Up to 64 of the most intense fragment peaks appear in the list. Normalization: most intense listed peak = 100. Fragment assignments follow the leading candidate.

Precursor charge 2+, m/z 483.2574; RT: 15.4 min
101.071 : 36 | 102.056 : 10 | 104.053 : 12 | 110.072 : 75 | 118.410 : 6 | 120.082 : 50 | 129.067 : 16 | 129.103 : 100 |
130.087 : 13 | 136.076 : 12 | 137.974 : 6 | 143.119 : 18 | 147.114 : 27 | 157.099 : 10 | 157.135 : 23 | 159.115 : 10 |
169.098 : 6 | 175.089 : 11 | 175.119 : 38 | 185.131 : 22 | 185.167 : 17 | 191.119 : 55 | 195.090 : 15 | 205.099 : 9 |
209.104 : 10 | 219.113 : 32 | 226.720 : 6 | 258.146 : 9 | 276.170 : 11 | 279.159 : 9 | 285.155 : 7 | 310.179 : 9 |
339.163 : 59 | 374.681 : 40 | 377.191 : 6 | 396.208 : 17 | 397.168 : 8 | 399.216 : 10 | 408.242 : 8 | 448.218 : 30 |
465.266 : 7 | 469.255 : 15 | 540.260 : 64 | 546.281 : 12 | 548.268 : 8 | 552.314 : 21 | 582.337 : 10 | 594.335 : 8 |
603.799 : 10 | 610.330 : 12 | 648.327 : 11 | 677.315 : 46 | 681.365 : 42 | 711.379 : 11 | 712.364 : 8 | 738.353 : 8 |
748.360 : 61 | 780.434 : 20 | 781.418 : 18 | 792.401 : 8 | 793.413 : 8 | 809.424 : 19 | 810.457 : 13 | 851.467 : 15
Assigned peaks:
ion	m/z
y(1)	175.119
y(2)	276.170
y(4)	552.314
y(5)	681.365
y(6)	809.424
b(2)	157.099
b(3)	285.155
y(6)-NH3	792.401
y(6)-H2O^2+	396.208
a(2)	129.103
immonium Q	101.071
immonium E	102.056
immonium Y	136.076
Matches:
1. GVQEYITR (prob. 98%)
Mods: none
Elemental formula: C42H68N12O14
Matched intensity: 25%
Bonds covered: 5 of 7
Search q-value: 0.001
Species: Acididesulfobacillus acetoxydans
Order not fixed by the main ion series: G1-V2, Y5-I6

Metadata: The biological material was derived from Acididesulfobacillus acetoxydans. Conditions of this sample: strain: DSM 29876; material: cells; medium: anoxic basal medium with glycerol and yeast extract; time: mid-exponential phase; treatment: nitrate as electron acceptor (20 mM nitrate). Digestion enzyme: trypsin. Instrument used: Orbitrap Exploris 480. Fragmentation used: HCD.